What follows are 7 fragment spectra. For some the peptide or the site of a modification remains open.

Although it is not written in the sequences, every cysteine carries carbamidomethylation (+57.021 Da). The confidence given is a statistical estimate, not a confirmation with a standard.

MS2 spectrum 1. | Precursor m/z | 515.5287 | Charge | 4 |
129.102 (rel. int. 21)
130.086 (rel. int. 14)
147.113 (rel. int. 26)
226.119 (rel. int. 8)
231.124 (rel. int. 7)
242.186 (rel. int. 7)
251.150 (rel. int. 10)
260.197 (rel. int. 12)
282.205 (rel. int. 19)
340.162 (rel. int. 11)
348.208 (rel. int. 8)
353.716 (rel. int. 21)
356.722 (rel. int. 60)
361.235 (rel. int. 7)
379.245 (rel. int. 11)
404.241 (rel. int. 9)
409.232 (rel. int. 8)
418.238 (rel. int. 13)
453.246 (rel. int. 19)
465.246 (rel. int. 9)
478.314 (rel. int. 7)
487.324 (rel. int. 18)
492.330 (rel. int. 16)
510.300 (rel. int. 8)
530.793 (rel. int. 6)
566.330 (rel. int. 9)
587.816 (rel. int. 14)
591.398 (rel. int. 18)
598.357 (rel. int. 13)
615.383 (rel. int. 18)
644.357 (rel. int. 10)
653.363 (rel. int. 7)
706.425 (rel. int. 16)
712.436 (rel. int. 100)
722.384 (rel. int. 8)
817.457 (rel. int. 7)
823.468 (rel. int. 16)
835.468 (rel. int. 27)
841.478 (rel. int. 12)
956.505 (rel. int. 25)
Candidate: no confident match

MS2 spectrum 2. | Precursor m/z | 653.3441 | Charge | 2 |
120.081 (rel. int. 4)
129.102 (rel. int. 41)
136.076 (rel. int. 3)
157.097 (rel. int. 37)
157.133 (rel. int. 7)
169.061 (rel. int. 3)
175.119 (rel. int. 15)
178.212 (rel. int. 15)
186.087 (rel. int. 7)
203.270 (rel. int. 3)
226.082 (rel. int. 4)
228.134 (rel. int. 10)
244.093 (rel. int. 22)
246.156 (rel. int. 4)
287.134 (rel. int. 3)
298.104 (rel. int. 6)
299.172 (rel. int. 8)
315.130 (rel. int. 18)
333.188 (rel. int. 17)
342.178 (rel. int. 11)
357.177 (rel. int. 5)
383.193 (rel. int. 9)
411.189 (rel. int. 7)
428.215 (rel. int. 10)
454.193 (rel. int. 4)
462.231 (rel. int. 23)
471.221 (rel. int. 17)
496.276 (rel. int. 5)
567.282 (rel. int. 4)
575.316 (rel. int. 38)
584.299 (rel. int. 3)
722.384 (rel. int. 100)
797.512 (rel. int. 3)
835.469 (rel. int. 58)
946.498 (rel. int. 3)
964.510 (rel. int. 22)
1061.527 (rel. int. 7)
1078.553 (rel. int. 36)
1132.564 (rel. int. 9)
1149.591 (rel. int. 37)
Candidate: (+42.01)-LANELFLESAR with an M+1 precursor (favoured, 75%); else (+42.01)-LAN(+0.98)ELFLESAR (outside chance, 10%)
Deamidation and a 13C precursor both add about 1 Da.
Peak labels for the leading candidate:
120.081 (rel. int. 4) = immonium F
129.102 (rel. int. 41) = unassigned
136.076 (rel. int. 3) = unassigned
157.097 (rel. int. 37) = unassigned
157.133 (rel. int. 7) = unassigned
169.061 (rel. int. 3) = unassigned
175.119 (rel. int. 15) = y1
178.212 (rel. int. 15) = unassigned
186.087 (rel. int. 7) = internal-AN
203.270 (rel. int. 3) = unassigned
226.082 (rel. int. 4) = internal-NE-H2O
228.134 (rel. int. 10) = unassigned
244.093 (rel. int. 22) = internal-NE
246.156 (rel. int. 4) = y2
287.134 (rel. int. 3) = unassigned
298.104 (rel. int. 6) = unassigned
299.172 (rel. int. 8) = unassigned
315.130 (rel. int. 18) = internal-ANE
333.188 (rel. int. 17) = y3
342.178 (rel. int. 11) = unassigned
357.177 (rel. int. 5) = internal-NEL
383.193 (rel. int. 9) = unassigned
411.189 (rel. int. 7) = unassigned
428.215 (rel. int. 10) = internal-ANEL
454.193 (rel. int. 4) = unassigned
462.231 (rel. int. 23) = y4
471.221 (rel. int. 17) = unassigned
496.276 (rel. int. 5) = unassigned
567.282 (rel. int. 4) = unassigned
575.316 (rel. int. 38) = y5
584.299 (rel. int. 3) = unassigned
722.384 (rel. int. 100) = y6
797.512 (rel. int. 3) = unassigned
835.469 (rel. int. 58) = y7
946.498 (rel. int. 3) = y8-H2O
964.510 (rel. int. 22) = y8
1061.527 (rel. int. 7) = y9-NH3
1078.553 (rel. int. 36) = y9
1132.564 (rel. int. 9) = y10-NH3
1149.591 (rel. int. 37) = y10

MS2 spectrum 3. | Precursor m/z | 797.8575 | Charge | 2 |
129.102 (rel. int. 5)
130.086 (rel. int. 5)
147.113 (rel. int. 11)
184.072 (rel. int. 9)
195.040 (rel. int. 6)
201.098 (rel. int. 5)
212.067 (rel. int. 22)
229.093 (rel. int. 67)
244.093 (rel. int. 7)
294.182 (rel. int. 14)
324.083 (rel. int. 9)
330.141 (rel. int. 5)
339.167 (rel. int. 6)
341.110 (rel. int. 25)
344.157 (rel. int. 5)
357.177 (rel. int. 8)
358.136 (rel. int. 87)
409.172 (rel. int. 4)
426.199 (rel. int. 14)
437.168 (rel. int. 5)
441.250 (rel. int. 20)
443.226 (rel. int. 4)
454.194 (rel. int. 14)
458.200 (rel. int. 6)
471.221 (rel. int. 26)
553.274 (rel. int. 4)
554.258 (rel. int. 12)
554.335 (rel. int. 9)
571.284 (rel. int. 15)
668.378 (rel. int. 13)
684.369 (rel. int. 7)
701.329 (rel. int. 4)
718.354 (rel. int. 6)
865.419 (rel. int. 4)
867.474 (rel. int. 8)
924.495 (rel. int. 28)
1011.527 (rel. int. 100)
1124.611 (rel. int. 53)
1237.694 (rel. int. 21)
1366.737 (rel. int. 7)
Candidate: unassigned

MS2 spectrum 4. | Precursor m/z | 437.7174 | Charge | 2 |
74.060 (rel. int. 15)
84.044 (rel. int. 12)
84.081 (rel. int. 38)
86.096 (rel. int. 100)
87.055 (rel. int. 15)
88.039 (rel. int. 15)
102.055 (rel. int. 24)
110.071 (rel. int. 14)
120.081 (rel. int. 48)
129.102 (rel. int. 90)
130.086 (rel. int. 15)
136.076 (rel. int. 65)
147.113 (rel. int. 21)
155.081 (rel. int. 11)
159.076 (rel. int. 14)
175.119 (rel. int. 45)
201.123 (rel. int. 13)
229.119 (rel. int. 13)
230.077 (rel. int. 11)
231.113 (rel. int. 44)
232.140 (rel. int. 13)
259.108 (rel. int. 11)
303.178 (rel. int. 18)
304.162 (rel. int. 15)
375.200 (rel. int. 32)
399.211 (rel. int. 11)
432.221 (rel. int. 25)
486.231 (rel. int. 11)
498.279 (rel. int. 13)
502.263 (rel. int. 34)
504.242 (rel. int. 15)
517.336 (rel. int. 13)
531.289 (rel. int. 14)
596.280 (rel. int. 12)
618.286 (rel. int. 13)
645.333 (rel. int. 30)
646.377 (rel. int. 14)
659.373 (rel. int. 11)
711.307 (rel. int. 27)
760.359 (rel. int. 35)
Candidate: LDNVEGAR with an M+1 precursor (uncertain, 60%); else LDN(+0.98)VEGAR (outside chance, 30%)
Deamidation and a 13C precursor both add about 1 Da.
Peak labels for the leading candidate:
74.060 (rel. int. 15) = unassigned
84.044 (rel. int. 12) = immonium E-H2O
84.081 (rel. int. 38) = unassigned
86.096 (rel. int. 100) = immonium L/I
87.055 (rel. int. 15) = immonium N
88.039 (rel. int. 15) = immonium D
102.055 (rel. int. 24) = immonium E
110.071 (rel. int. 14) = unassigned
120.081 (rel. int. 48) = unassigned
129.102 (rel. int. 90) = unassigned
130.086 (rel. int. 15) = unassigned
136.076 (rel. int. 65) = unassigned
147.113 (rel. int. 21) = unassigned
155.081 (rel. int. 11) = unassigned
159.076 (rel. int. 14) = unassigned
175.119 (rel. int. 45) = y1
201.123 (rel. int. 13) = a2
229.119 (rel. int. 13) = b2
230.077 (rel. int. 11) = unassigned
231.113 (rel. int. 44) = unassigned
232.140 (rel. int. 13) = unassigned
259.108 (rel. int. 11) = unassigned
303.178 (rel. int. 18) = y3
304.162 (rel. int. 15) = unassigned
375.200 (rel. int. 32) = unassigned
399.211 (rel. int. 11) = unassigned
432.221 (rel. int. 25) = y4
486.231 (rel. int. 11) = unassigned
498.279 (rel. int. 13) = unassigned
502.263 (rel. int. 34) = unassigned
504.242 (rel. int. 15) = unassigned
517.336 (rel. int. 13) = unassigned
531.289 (rel. int. 14) = y5
596.280 (rel. int. 12) = unassigned
618.286 (rel. int. 13) = unassigned
645.333 (rel. int. 30) = y6
646.377 (rel. int. 14) = unassigned
659.373 (rel. int. 11) = unassigned
711.307 (rel. int. 27) = unassigned
760.359 (rel. int. 35) = y7

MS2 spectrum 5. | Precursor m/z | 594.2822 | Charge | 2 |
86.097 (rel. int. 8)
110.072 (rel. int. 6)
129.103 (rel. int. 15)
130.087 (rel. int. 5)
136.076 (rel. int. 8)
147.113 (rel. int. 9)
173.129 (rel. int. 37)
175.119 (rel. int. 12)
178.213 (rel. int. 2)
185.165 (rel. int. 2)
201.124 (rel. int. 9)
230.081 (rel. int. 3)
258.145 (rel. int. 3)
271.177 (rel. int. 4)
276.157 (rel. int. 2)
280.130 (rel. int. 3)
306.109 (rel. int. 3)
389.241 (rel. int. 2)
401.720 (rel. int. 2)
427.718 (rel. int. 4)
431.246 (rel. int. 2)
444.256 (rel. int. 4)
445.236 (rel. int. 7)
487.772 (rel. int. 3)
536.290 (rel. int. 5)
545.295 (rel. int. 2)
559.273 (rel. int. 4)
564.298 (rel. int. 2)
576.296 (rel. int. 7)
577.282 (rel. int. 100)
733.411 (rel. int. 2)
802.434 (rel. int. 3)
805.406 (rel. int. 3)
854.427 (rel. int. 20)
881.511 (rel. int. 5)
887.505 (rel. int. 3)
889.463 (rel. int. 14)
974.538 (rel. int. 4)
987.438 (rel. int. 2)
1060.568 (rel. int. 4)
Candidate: SLSS(+79.97)TN(+0.98)KLKE (probable, 90%); else SLSST(+79.97)N(+0.98)KLKE (outside chance, 5%); else SLS(+79.97)STN(+0.98)KLKE (outside chance, 5%)
These differ only in where the modification sits.
Cleavages seen: 4 of 9 | Residues the ladder does not order: S1-L2, S3-S4, T5-K7, K9-E10
Peak labels for the leading candidate:
86.097 (rel. int. 8) = immonium L/I
110.072 (rel. int. 6) = unassigned
129.103 (rel. int. 15) = unassigned
130.087 (rel. int. 5) = unassigned
136.076 (rel. int. 8) = unassigned
147.113 (rel. int. 9) = unassigned
173.129 (rel. int. 37) = a2
175.119 (rel. int. 12) = unassigned
178.213 (rel. int. 2) = unassigned
185.165 (rel. int. 2) = unassigned
201.124 (rel. int. 9) = b2
230.081 (rel. int. 3) = unassigned
258.145 (rel. int. 3) = y2-H2O
271.177 (rel. int. 4) = unassigned
276.157 (rel. int. 2) = y2
280.130 (rel. int. 3) = unassigned
306.109 (rel. int. 3) = unassigned
389.241 (rel. int. 2) = y3
401.720 (rel. int. 2) = y7-H3PO4++
427.718 (rel. int. 4) = unassigned
431.246 (rel. int. 2) = unassigned
444.256 (rel. int. 4) = unassigned
445.236 (rel. int. 7) = y8-H3PO4++
487.772 (rel. int. 3) = unassigned
536.290 (rel. int. 5) = unassigned
545.295 (rel. int. 2) = p-H3PO4++
559.273 (rel. int. 4) = unassigned
564.298 (rel. int. 2) = unassigned
576.296 (rel. int. 7) = unassigned
577.282 (rel. int. 100) = unassigned
733.411 (rel. int. 2) = y6
802.434 (rel. int. 3) = y7-H3PO4
805.406 (rel. int. 3) = unassigned
854.427 (rel. int. 20) = unassigned
881.511 (rel. int. 5) = unassigned
887.505 (rel. int. 3) = unassigned
889.463 (rel. int. 14) = y8-H3PO4
974.538 (rel. int. 4) = unassigned
987.438 (rel. int. 2) = y8
1060.568 (rel. int. 4) = unassigned

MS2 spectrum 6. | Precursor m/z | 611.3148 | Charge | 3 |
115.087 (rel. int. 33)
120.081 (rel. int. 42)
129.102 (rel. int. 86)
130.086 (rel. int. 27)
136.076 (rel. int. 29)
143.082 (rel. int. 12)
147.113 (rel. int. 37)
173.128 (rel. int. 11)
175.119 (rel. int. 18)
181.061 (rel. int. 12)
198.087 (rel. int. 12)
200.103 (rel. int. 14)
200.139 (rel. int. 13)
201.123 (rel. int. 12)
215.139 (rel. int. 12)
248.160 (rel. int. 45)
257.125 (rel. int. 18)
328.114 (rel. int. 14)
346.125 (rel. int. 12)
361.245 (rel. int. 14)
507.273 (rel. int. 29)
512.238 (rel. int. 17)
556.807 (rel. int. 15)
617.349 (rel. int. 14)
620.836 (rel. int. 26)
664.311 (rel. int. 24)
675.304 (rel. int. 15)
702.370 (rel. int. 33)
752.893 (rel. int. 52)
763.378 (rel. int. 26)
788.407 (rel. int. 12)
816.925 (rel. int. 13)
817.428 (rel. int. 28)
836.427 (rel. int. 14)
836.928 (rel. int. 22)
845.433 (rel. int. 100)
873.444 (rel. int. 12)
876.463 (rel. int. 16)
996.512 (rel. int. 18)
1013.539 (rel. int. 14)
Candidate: (+42.01)-VGGATYQVPVEVREER with an M+1 precursor (probable, 90%)
Cleavages seen: 9 of 15 | Residues the ladder does not order: P9-E15
Peak labels:
115.087 (rel. int. 33) = unassigned
120.081 (rel. int. 42) = unassigned
129.102 (rel. int. 86) = unassigned
130.086 (rel. int. 27) = unassigned
136.076 (rel. int. 29) = immonium Y
143.082 (rel. int. 12) = unassigned
147.113 (rel. int. 37) = unassigned
173.128 (rel. int. 11) = unassigned
175.119 (rel. int. 18) = y1
181.061 (rel. int. 12) = unassigned
198.087 (rel. int. 12) = unassigned
200.103 (rel. int. 14) = unassigned
200.139 (rel. int. 13) = unassigned
201.123 (rel. int. 12) = unassigned
215.139 (rel. int. 12) = unassigned
248.160 (rel. int. 45) = unassigned
257.125 (rel. int. 18) = unassigned
328.114 (rel. int. 14) = unassigned
346.125 (rel. int. 12) = unassigned
361.245 (rel. int. 14) = unassigned
507.273 (rel. int. 29) = y8++
512.238 (rel. int. 17) = unassigned
556.807 (rel. int. 15) = y9++
617.349 (rel. int. 14) = unassigned
620.836 (rel. int. 26) = y10++
664.311 (rel. int. 24) = unassigned
675.304 (rel. int. 15) = unassigned
702.370 (rel. int. 33) = y11++
752.893 (rel. int. 52) = y12++
763.378 (rel. int. 26) = unassigned
788.407 (rel. int. 12) = y13++
816.925 (rel. int. 13) = y14++
817.428 (rel. int. 28) = y14++ iso1
836.427 (rel. int. 14) = y15-H2O++
836.928 (rel. int. 22) = y15-NH3++
845.433 (rel. int. 100) = y15++
873.444 (rel. int. 12) = unassigned
876.463 (rel. int. 16) = unassigned
996.512 (rel. int. 18) = b10-H2O
1013.539 (rel. int. 14) = y8

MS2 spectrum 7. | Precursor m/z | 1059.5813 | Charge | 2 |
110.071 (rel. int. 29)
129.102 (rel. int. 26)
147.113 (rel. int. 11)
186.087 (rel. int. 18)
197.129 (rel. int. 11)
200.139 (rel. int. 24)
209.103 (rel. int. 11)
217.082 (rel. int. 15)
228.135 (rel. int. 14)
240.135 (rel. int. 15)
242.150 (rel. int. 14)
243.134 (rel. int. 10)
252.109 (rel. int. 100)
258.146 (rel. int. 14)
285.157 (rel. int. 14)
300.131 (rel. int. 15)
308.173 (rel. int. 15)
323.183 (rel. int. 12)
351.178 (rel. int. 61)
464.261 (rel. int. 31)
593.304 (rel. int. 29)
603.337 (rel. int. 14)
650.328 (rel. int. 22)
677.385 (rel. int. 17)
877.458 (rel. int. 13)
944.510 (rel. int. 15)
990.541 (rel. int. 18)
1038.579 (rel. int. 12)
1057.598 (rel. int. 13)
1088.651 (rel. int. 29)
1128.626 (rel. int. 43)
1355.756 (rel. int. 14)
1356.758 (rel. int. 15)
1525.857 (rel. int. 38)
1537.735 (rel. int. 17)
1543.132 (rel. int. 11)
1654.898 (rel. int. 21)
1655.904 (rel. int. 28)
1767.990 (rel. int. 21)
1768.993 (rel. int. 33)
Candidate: (+42.01)-AHVLEGLNIALNNIDEVIK with an M+1 precursor (favoured, 70%); else (+42.01)-AHVLEGLN(+0.98)IALNNIDEVIK (outside chance, 30%)
Deamidation and a 13C precursor both add about 1 Da.
Peak labels for the leading candidate:
110.071 (rel. int. 29) = immonium H
129.102 (rel. int. 26) = y1-H2O
147.113 (rel. int. 11) = y1
186.087 (rel. int. 18) = unassigned
197.129 (rel. int. 11) = unassigned
200.139 (rel. int. 24) = unassigned
209.103 (rel. int. 11) = unassigned
217.082 (rel. int. 15) = unassigned
228.135 (rel. int. 14) = unassigned
240.135 (rel. int. 15) = unassigned
242.150 (rel. int. 14) = unassigned
243.134 (rel. int. 10) = unassigned
252.109 (rel. int. 100) = unassigned
258.146 (rel. int. 14) = unassigned
285.157 (rel. int. 14) = internal-GLN
300.131 (rel. int. 15) = unassigned
308.173 (rel. int. 15) = unassigned
323.183 (rel. int. 12) = unassigned
351.178 (rel. int. 61) = unassigned
464.261 (rel. int. 31) = unassigned
593.304 (rel. int. 29) = unassigned
603.337 (rel. int. 14) = y5
650.328 (rel. int. 22) = unassigned
677.385 (rel. int. 17) = unassigned
877.458 (rel. int. 13) = unassigned
944.510 (rel. int. 15) = y8
990.541 (rel. int. 18) = unassigned
1038.579 (rel. int. 12) = unassigned
1057.598 (rel. int. 13) = y9
1088.651 (rel. int. 29) = unassigned
1128.626 (rel. int. 43) = y10
1355.756 (rel. int. 14) = y12
1356.758 (rel. int. 15) = y12 iso1
1525.857 (rel. int. 38) = y14
1537.735 (rel. int. 17) = unassigned
1543.132 (rel. int. 11) = unassigned
1654.898 (rel. int. 21) = y15
1655.904 (rel. int. 28) = y15 iso1
1767.990 (rel. int. 21) = y16
1768.993 (rel. int. 33) = y16 iso1

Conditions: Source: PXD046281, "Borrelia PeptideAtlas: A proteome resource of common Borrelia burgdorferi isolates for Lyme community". The sample under study is from Borreliella burgdorferi. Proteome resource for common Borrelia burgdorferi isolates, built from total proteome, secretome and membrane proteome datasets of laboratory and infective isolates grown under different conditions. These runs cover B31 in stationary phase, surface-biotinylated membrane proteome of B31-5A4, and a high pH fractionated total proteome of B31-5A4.